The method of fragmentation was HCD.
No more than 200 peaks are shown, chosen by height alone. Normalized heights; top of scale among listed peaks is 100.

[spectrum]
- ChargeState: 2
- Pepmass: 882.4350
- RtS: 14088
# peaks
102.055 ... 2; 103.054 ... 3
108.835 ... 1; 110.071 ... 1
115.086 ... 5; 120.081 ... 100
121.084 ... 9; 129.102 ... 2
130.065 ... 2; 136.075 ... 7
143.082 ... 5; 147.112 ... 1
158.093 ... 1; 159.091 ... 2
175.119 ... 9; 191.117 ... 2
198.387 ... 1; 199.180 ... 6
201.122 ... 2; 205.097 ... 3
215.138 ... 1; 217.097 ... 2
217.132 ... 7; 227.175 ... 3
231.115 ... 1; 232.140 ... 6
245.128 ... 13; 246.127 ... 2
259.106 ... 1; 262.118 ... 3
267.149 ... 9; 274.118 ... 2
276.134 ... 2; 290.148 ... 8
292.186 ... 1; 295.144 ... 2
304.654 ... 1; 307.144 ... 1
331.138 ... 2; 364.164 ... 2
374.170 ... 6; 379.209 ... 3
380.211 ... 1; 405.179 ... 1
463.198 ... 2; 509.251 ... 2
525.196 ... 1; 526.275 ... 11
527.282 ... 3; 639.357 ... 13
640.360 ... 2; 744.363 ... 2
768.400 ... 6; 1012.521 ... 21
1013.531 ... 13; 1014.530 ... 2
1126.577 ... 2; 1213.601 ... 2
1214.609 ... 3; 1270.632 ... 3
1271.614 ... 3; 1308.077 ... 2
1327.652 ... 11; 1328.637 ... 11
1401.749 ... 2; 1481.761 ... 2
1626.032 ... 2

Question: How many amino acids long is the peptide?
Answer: Length: 16 residues.

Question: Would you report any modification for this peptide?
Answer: Nope.

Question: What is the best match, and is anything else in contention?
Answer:
1. AAFFGGSNPFEIFFGR - 99%

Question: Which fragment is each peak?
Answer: immonium F = 120.081, y8 = 1012.521, y8 iso1 = 1013.531, int(PF) = 245.128, y5 = 639.357, y4 = 526.275, y12 = 1327.652, immonium F iso1 = 121.084, int(FF-CO) = 267.149, y1 = 175.119, b3 = 290.148, int(PF-CO) = 217.132, y2 = 232.140, y6 = 768.400, int(PFE) = 374.170, a2 = 115.086, b2 = 143.082, y3 = 379.209, y4 iso1 = 527.282, int(FGG) = 262.118, y11 = 1270.632, y10 iso1 = 1214.609, int(FG) = 205.097, int(FF) = 295.144, y9 = 1126.577, y10 = 1213.601, y5 iso1 = 640.360, immonium E = 102.055, y8 iso2 = 1014.530, y4-NH3 = 509.251, y3 iso1 = 380.211, y1-NH3 = 158.093

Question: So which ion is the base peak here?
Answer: The peak at m/z 120.081 comes from immonium F, that is, the immonium ion of phenylalanine.